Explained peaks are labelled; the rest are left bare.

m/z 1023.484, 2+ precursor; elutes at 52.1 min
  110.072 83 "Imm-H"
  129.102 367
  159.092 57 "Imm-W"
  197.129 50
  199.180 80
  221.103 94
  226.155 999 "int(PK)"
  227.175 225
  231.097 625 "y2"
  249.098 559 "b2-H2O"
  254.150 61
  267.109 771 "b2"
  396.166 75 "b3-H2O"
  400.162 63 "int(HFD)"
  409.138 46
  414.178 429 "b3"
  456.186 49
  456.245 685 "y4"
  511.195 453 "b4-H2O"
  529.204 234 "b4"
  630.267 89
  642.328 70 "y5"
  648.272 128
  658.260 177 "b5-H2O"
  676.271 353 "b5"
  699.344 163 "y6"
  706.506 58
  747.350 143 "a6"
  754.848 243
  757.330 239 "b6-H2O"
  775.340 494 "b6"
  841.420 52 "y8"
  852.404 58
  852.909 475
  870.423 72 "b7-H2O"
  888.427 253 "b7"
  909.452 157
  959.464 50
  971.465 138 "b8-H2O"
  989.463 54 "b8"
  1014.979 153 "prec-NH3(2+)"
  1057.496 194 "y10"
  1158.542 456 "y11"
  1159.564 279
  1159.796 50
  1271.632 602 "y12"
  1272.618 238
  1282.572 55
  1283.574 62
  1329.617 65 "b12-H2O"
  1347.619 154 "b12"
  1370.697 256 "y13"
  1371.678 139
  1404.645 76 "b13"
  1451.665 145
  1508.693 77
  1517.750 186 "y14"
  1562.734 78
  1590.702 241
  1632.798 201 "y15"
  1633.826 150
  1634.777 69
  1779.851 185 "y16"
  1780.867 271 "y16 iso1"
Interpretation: EHFDFVLTSEAAGWPKPD
Certainty: 0.99
Modified residues: none; Elemental formula: C95H132N22O29; Monoisotopic mass: 2044.9531 Da; Intensity explained: 72%; Cleavages seen: 12 of 17; From protein: Haloacid dehalogenase-like hydrolase domain-containing protein 3 (HDHD3, Q9BSH5); Order not shown by the fragments: E1-H2, S9-E10, P15-K16, P17-D18

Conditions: Derived from Homo sapiens. Fragmentation used: HCD.